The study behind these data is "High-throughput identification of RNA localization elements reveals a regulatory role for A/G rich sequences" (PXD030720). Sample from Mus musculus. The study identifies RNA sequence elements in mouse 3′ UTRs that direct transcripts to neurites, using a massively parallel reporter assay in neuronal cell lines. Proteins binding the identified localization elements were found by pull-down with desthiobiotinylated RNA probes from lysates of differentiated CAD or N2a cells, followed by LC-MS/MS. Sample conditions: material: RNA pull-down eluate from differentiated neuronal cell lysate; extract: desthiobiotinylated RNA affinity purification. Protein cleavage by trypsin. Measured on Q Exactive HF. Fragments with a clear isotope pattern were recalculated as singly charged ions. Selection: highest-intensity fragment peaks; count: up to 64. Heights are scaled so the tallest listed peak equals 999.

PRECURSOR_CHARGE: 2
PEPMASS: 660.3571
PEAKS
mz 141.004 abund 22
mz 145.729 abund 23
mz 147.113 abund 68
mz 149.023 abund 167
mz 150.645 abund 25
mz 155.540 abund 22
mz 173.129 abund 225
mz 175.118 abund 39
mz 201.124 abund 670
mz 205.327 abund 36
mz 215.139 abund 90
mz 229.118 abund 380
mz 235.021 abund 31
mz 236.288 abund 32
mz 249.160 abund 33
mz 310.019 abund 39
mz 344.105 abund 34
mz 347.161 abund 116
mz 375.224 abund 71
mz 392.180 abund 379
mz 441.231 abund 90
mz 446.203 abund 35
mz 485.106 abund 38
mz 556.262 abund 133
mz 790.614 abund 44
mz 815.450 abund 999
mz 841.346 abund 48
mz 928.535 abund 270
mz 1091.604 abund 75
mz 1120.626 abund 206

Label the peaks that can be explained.
147.113 (y1), 201.124 (a2), 215.139 (internal-TI), 229.118 (b2), 375.224 (y3), 392.180 (b3), 441.231 (internal-PTIE), 556.262 (internal-PTIED), 815.450 (y7), 928.535 (y8), 1091.604 (y9)

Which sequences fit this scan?
DLYLPTIEDIK (secure)

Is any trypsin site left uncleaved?
No missed sites.

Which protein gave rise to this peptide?
HECT domain E3 ubiquitin protein ligase 4 (Hectd4, E9Q2E4), residues 2734 to 2744.